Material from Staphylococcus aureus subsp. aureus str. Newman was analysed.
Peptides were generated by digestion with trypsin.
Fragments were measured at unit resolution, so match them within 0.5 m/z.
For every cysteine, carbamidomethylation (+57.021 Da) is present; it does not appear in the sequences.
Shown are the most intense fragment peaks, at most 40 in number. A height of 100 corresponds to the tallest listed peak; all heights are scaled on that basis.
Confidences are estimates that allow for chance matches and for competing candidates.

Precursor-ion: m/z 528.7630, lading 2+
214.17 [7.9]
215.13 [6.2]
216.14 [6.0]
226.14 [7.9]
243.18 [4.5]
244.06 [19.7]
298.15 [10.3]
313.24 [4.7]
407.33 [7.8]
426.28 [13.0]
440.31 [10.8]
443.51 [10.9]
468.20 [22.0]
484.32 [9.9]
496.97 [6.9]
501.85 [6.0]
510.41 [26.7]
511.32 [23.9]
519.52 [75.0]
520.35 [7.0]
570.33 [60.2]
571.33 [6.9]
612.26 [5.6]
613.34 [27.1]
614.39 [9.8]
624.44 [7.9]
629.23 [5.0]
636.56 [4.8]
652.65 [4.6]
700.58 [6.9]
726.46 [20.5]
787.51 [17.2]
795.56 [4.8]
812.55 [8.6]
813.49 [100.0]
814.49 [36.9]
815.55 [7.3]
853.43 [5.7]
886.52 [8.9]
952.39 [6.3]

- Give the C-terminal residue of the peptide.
  Residue: arginine (R).

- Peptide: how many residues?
  Its length is 9 residues.

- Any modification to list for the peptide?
  Yes, report a heavy SILAC label on R9.

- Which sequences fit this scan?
  NESLEDALR(+10)
Estimated probability: 99%

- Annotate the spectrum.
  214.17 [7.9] unassigned
215.13 [6.2] unassigned
216.14 [6.0] unassigned
226.14 [7.9] b2-H2O
243.18 [4.5] unassigned
244.06 [19.7] b2
298.15 [10.3] y2
313.24 [4.7] b3-H2O
407.33 [7.8] y7^2+
426.28 [13.0] b4-H2O
440.31 [10.8] unassigned
443.51 [10.9] unassigned
468.20 [22.0] unassigned
484.32 [9.9] y4
496.97 [6.9] unassigned
501.85 [6.0] unassigned
510.41 [26.7] unassigned
511.32 [23.9] unassigned
519.52 [75.0] parent-H2O^2+
520.35 [7.0] unassigned
570.33 [60.2] unassigned
571.33 [6.9] unassigned
612.26 [5.6] unassigned
613.34 [27.1] y5
614.39 [9.8] y5 M+1
624.44 [7.9] unassigned
629.23 [5.0] unassigned
636.56 [4.8] unassigned
652.65 [4.6] unassigned
700.58 [6.9] unassigned
726.46 [20.5] y6
787.51 [17.2] unassigned
795.56 [4.8] y7-H2O
812.55 [8.6] unassigned
813.49 [100.0] y7
814.49 [36.9] y7 M+1
815.55 [7.3] unassigned
853.43 [5.7] unassigned
886.52 [8.9] unassigned
952.39 [6.3] unassigned

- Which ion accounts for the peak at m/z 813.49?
  At m/z 813.49: y7, corresponding to the last 7 residues (SLEDALR), charge 1+.

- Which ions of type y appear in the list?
  y2, y4, y5, y6 and y7.